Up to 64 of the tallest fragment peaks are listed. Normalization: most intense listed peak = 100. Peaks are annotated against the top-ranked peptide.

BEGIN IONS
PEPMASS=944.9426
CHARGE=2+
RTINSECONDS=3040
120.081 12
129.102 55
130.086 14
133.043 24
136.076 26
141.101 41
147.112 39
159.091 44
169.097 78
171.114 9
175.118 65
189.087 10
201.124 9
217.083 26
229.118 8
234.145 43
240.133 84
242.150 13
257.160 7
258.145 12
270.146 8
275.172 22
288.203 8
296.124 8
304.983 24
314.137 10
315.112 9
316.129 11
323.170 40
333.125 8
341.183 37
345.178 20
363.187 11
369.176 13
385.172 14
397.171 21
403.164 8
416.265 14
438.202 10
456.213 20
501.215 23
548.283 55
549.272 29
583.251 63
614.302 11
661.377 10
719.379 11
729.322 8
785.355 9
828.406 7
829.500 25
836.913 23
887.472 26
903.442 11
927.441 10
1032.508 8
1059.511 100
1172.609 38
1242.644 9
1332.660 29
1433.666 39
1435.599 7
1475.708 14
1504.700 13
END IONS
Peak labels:
147.112,y1
275.172,y2
548.283,y4
661.377,y5
887.472,y7
1059.511,y9
1172.609,y10
1433.666,y12
1504.700,y13
836.913,y15 2+
217.083,b2
314.137,b3
385.172,b4
456.213,b5
129.102,y1-H2O
130.086,y1-NH3
257.160,y2-H2O
258.145,y2-NH3
828.406,y15-NH3 2+
296.124,b3-H2O
438.202,b5-H2O
189.087,a2
240.133,internal PAA
315.112,internal ATC[Carbamidomethyl]-H2O
333.125,internal ATC[Carbamidomethyl]
341.183,internal PAAT
369.176,internal EPAA
403.164,internal EIC[Carbamidomethyl]
501.215,internal PAATC[Carbamidomethyl]
614.302,internal PAATC[Carbamidomethyl]I
133.043,C(cam) immonium
Proposed peptide: SEPAATC[Carbamidomethyl]IN[Deamidated]GPEIC[Carbamidomethyl]LQK - 95%
Error: -0.0 ppm | Share of listed intensity explained: 51% | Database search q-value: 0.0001 | Species: Mus musculus | Observed mass: 1887.871 Da | Order not fixed by the main ion series: S1-E2, T6-C7, N9-G10, P11-E12, C14-L15

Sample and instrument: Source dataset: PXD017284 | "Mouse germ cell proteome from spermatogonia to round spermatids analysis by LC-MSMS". The analysed material came from Mus musculus. Recorded for this sample: material: male germ cells; time: round spermatids; fraction: fraction 1. The protein sample was treated with trypsin for digestion. Tandem mass spectra were obtained on Q Exactive HF by means of HCD fragmentation.